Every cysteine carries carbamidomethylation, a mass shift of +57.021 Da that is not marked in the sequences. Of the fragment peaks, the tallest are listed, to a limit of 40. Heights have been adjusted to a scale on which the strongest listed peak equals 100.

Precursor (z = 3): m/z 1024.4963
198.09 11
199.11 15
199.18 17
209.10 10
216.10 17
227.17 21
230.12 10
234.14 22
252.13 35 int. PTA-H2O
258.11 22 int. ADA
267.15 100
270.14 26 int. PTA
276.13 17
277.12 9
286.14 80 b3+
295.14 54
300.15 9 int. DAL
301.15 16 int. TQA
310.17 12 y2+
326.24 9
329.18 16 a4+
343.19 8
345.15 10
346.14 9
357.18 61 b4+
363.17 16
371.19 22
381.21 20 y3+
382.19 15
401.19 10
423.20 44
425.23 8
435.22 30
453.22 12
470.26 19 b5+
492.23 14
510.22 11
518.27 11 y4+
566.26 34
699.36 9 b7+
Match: VADALTQAVAHMDDLPTAM[+15.9949]SALSDLHAYK (0.55); VADALTQAVAHM[+15.9949]DDLPTAMSALSDLHAYK (0.25)
Measured neutral mass: 3070.467 Da

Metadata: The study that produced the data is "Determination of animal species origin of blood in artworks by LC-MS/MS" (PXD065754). Recorded for this sample: extract: tryptic peptide digest. The protease here was trypsin. The mass spectrometer was timsTOF HT.